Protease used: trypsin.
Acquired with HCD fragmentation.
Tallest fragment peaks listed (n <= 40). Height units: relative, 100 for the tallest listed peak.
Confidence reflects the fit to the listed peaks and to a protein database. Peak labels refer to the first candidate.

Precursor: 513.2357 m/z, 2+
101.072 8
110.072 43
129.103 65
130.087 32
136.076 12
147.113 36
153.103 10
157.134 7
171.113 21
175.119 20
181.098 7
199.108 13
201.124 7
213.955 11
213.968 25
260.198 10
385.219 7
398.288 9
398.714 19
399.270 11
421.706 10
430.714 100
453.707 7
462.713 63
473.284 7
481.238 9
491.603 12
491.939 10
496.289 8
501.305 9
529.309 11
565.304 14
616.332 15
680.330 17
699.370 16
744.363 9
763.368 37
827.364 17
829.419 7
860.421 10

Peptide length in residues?
It contains 9 residues.

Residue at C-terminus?
K = lysine.

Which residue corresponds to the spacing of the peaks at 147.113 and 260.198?
They sit 113.085 apart, and that matches leucine or isoleucine (L/I) (residue mass 113.084).

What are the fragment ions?
mz,ion
147.113,y1 +K
260.198,y2 +I
565.304,y5 +M(ox)GT
680.330,y6 +D
827.364,y7 +M(ox)
462.713,y8++ +P
199.108,b2 +TP
129.103,y1-H2O
130.087,y1-NH3
201.124,y4-NH3++
501.305,y5-CH4SO
616.332,y6-CH4SO
763.368,y7-CH4SO
860.421,y8-CH4SO
430.714,y8-CH4SO++
453.707,y8-H2O++
181.098,b2-H2O
171.113,a2
481.238,precursor-CH4SO++

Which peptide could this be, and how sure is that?
TPM(ox)DM(ox)GTIK (prob. 0.99)

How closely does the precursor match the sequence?
The m/z calculates to 513.2357, so the error is -0.1 ppm.

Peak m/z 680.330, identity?
The signal at m/z 680.330 is annotated y6: the last 6 residues (DMGTIK), charge 1+.